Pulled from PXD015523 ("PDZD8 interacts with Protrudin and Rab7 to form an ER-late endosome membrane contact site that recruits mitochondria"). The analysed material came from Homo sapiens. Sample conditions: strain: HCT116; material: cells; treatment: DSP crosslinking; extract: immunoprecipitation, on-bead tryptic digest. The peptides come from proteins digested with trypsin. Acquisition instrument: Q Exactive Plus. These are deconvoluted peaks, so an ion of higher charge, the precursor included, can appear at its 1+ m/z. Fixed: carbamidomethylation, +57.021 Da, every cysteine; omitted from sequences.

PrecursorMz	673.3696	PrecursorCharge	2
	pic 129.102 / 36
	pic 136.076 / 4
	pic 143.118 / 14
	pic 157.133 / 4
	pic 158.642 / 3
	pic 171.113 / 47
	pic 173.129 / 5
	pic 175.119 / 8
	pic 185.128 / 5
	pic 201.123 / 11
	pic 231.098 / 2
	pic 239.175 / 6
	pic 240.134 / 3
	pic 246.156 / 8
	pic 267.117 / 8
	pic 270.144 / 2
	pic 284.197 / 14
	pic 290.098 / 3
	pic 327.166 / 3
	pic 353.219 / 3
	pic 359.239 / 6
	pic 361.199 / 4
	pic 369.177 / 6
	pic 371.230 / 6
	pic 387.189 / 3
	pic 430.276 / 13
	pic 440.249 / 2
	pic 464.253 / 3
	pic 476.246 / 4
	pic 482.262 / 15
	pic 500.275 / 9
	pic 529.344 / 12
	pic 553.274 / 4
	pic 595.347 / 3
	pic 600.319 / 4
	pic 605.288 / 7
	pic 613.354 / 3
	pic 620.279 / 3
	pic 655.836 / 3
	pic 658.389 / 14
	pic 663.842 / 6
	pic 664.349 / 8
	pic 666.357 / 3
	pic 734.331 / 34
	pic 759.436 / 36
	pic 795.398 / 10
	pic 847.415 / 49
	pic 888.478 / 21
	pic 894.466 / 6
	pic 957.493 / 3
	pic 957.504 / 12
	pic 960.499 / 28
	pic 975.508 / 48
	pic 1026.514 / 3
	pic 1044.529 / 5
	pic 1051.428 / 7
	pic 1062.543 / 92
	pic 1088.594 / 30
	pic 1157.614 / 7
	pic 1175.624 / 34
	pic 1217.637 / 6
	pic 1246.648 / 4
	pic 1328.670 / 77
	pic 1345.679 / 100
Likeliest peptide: VALSSETEVALAR
Chance of being right: 0.99
Formula: C57H100N16O21 | Monoisotopic mass: 1344.7249 Da | Cleavages seen: 11 of 12 | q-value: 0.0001 | Taxon: Homo sapiens | Precursor neutral mass: 1344.725 Da | Order taken from the database: V1-A2
Assignments:
	pic 129.102 / 36 [unassigned]
	pic 136.076 / 4 [unassigned]
	pic 143.118 / 14 [a2]
	pic 157.133 / 4 [AL-CO internal]
	pic 158.642 / 3 [unassigned]
	pic 171.113 / 47 [b2]
	pic 173.129 / 5 [LS-CO internal]
	pic 175.119 / 8 [y1]
	pic 185.128 / 5 [AL internal]
	pic 201.123 / 11 [LS internal]
	pic 231.098 / 2 [ET internal]
	pic 239.175 / 6 [unassigned]
	pic 240.134 / 3 [unassigned]
	pic 246.156 / 8 [y2]
	pic 267.117 / 8 [unassigned]
	pic 270.144 / 2 [unassigned]
	pic 284.197 / 14 [b3]
	pic 290.098 / 3 [unassigned]
	pic 327.166 / 3 [unassigned]
	pic 353.219 / 3 [b4-H2O]
	pic 359.239 / 6 [y3]
	pic 361.199 / 4 [unassigned]
	pic 369.177 / 6 [unassigned]
	pic 371.230 / 6 [b4]
	pic 387.189 / 3 [unassigned]
	pic 430.276 / 13 [y4]
	pic 440.249 / 2 [b5-H2O]
	pic 464.253 / 3 [unassigned]
	pic 476.246 / 4 [unassigned]
	pic 482.262 / 15 [unassigned]
	pic 500.275 / 9 [unassigned]
	pic 529.344 / 12 [y5]
	pic 553.274 / 4 [unassigned]
	pic 595.347 / 3 [unassigned]
	pic 600.319 / 4 [unassigned]
	pic 605.288 / 7 [unassigned]
	pic 613.354 / 3 [unassigned]
	pic 620.279 / 3 [unassigned]
	pic 655.836 / 3 [unassigned]
	pic 658.389 / 14 [y6]
	pic 663.842 / 6 [unassigned]
	pic 664.349 / 8 [unassigned]
	pic 666.357 / 3 [unassigned]
	pic 734.331 / 34 [unassigned]
	pic 759.436 / 36 [y7]
	pic 795.398 / 10 [unassigned]
	pic 847.415 / 49 [unassigned]
	pic 888.478 / 21 [y8]
	pic 894.466 / 6 [unassigned]
	pic 957.493 / 3 [unassigned]
	pic 957.504 / 12 [y9-H2O]
	pic 960.499 / 28 [unassigned]
	pic 975.508 / 48 [y9]
	pic 1026.514 / 3 [unassigned]
	pic 1044.529 / 5 [y10-H2O]
	pic 1051.428 / 7 [unassigned]
	pic 1062.543 / 92 [y10]
	pic 1088.594 / 30 [unassigned]
	pic 1157.614 / 7 [y11-H2O]
	pic 1175.624 / 34 [y11]
	pic 1217.637 / 6 [unassigned]
	pic 1246.648 / 4 [unassigned]
	pic 1328.670 / 77 [unassigned]
	pic 1345.679 / 100 [unassigned]